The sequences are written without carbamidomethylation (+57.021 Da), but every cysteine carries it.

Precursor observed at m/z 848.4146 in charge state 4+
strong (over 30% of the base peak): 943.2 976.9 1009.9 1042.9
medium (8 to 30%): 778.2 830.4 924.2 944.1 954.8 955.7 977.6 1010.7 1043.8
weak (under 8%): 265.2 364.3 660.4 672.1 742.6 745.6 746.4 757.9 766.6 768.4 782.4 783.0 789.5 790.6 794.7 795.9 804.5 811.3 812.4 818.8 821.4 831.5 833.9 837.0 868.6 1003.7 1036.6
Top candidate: TYVVTGNM(+15.99)GSNDKVGDFVATDLDTGRPSTTVR selected as M+1, 85%
Monoisotopic mass: 3388.6205 Da; Share of listed intensity explained: 62%; Bond coverage: 7 of 31; Source protein: Desmoglein-1 (DSG1, Q02413); Protein positions: 391-422; Observed mass: 3389.629 Da (M+1 peak)
Identified fragments: y30+++ at 1042.9; y28+++ at 976.9; y29+++ at 1009.9; b27+++ or y27+++ at 943.2; y18++ at 954.8; b19-H2O++ at 977.6; y26+++ at 924.2; y16++ at 868.6; y6 at 660.4; b2 at 265.2; b3 at 364.3

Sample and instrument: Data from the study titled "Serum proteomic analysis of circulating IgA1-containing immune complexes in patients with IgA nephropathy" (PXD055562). organism=Homo sapiens. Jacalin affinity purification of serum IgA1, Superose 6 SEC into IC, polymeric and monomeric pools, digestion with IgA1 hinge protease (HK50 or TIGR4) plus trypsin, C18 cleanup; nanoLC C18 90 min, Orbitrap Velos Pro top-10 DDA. The sample: material: blood serum. The protein sample was treated with trypsin for digestion. Analysis was carried out on LTQ Orbitrap Velos. MS2 resolution: low (0.5 m/z tolerance).